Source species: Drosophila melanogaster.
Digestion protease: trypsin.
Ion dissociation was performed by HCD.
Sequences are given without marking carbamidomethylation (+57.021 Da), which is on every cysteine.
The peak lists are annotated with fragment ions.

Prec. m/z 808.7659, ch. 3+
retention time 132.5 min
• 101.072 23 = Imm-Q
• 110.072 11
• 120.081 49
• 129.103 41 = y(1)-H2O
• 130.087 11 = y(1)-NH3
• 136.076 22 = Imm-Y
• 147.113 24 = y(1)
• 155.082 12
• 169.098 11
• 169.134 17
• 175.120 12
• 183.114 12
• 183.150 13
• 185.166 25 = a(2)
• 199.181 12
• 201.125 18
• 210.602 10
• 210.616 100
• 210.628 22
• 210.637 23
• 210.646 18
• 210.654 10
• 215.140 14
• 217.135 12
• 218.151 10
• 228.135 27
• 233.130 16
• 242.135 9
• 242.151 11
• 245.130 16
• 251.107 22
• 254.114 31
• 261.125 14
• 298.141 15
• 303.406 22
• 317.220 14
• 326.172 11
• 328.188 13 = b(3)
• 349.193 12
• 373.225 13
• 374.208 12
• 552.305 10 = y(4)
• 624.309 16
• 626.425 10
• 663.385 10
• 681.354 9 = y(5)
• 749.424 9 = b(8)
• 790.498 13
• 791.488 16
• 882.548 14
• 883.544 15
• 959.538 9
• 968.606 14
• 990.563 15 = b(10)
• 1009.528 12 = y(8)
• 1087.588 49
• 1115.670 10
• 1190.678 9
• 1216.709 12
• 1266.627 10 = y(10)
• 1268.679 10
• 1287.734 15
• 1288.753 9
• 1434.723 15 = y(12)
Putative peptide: LVDPLGPGLQPAEQNTIEYLEK
Confidence in the match: probable, 90%
PTMs: none
Error: +7.2 ppm
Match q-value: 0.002
Source protein: Trifunctional enzyme subunit alpha, mitochondrial (Mtpalpha, Q9V397)
Location: 232-253
Specificity: one end was not made by the enzyme
Order taken from the database: L1-D3, P4-G8, L9-Q10, P11-A12, E13-Q14, N15-I17, Y19-E21